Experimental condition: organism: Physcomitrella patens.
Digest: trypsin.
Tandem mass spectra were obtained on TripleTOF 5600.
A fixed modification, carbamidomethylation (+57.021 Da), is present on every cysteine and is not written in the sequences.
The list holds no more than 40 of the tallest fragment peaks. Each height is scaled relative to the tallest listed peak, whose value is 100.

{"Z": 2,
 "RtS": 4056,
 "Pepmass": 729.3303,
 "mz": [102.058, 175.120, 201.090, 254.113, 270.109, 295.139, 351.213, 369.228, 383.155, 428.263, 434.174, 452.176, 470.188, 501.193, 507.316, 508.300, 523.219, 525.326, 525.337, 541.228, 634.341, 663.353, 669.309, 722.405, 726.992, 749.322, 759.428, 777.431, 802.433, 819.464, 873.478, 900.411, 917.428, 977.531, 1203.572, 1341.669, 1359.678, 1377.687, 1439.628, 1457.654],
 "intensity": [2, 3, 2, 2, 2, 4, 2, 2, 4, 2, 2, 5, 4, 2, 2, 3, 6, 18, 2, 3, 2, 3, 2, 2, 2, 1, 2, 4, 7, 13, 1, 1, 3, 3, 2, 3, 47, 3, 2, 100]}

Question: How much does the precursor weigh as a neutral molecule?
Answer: 1456.646 Da, the result of (m/z minus 1.00728) times 2.

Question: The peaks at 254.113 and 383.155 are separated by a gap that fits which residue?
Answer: The gap equals 129.042 and corresponds to glutamate (E), which has a residue mass of 129.043.

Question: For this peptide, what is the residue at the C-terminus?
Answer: Arginine, symbol R.

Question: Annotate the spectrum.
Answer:
y1 +R 175.120
y4 +PPR 525.326
y8 917.428
b3 +[Gln->pyro-Glu]-QAA 254.113
b4 +E 383.155
b5 +S 470.188
b6 +A 541.228
y4-H2O 507.316
y4-NH3 508.300
y7-H3PO4 722.405
y8-H3PO4 819.464
y8-NH3 900.411
y10-H3PO4 977.531
b5-H2O 452.176
b6-H2O 523.219
b9-NH3 749.322
parent 1457.654
internal-PPR 351.213

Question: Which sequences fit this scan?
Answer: [Gln->pyro-Glu]-QAAESAPAGS[Phospho]PPRR - 99%